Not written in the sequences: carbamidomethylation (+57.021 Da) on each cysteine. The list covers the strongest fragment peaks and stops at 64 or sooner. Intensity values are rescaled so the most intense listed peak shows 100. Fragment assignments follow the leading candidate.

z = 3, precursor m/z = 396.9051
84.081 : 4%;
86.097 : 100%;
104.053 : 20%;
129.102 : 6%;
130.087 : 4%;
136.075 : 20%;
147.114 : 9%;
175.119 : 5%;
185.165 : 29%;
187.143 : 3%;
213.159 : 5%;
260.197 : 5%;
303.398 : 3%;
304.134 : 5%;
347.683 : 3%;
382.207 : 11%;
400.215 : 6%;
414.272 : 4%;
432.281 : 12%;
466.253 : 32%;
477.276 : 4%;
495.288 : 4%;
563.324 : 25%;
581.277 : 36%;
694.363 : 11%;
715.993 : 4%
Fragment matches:
147.114  y1+ +K
260.197  y2+ +I
432.281  y4+ +AT
563.324  y5+ +M
400.215  b4+
129.102  y1-H2O+
130.087  y1-NH3+
414.272  y4-H2O+
382.207  b4-H2O+
495.288  b5-H2O+
304.134  MAT internal
84.081  immonium K-NH3
86.097  immonium L/I
104.053  immonium M
Call: QALSLLMATIK
Confidence: almost certain
PTMs: none
Monoisotopic mass: 1187.6948 Da
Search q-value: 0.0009
Order not shown by the fragments: Q1-S4, A8-T9

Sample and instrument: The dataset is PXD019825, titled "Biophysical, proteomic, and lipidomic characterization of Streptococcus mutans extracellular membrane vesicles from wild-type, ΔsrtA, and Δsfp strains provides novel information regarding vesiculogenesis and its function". Organism of origin: Streptococcus mutans serotype C. The peptides come from proteins digested with trypsin. Spectra were acquired on Q Exactive HF.